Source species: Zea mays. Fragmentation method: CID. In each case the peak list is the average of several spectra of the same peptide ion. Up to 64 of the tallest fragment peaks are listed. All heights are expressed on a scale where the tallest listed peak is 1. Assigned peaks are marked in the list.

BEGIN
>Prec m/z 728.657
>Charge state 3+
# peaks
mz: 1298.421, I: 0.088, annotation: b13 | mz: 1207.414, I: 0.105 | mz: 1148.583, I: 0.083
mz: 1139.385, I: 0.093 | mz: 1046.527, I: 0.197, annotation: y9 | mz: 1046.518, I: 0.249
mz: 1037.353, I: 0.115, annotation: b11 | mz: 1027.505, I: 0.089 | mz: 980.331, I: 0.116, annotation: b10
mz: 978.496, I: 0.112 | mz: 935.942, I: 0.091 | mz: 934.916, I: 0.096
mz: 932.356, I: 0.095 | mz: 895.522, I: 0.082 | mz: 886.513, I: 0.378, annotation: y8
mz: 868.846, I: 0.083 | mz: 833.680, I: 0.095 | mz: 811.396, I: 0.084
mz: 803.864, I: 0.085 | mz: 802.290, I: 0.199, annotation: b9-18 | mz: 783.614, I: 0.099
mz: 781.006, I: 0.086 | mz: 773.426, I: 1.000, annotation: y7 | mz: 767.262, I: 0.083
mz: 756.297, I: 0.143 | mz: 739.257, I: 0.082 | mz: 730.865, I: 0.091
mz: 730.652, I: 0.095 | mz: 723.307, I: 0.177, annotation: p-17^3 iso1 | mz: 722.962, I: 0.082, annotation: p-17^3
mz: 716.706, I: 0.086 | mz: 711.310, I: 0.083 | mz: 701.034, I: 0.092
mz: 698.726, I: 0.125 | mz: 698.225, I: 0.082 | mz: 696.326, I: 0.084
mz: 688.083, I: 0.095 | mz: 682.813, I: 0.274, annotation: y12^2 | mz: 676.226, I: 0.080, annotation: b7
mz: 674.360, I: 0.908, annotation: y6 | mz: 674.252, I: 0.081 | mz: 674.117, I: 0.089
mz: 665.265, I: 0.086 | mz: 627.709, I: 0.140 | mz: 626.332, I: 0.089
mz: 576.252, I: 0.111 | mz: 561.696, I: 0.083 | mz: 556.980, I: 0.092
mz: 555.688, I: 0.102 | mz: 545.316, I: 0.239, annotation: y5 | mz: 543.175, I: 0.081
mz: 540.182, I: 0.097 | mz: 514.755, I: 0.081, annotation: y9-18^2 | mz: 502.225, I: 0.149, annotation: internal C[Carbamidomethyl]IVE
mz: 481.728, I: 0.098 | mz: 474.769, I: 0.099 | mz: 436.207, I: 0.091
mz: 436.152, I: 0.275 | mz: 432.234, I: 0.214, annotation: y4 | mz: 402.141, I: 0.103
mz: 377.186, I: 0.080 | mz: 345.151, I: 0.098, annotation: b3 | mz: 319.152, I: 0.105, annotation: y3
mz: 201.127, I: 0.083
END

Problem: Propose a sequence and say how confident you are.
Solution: VMNC[Carbamidomethyl]GGGGSC[Carbamidomethyl]GTC[Carbamidomethyl]IVEIIDGK [99%]

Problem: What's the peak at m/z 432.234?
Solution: What appears at m/z 432.234 is y4, namely the last 4 residues (IDGK), charge 1+.

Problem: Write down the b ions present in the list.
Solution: b3, b7, b10, b11 and b13.

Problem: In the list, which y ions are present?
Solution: y3, y4, y5, y6, y7, y8, y9 and y12.

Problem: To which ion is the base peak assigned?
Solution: m/z 773.426, ion y7, the last 7 residues (VEIIDGK), charge 1+.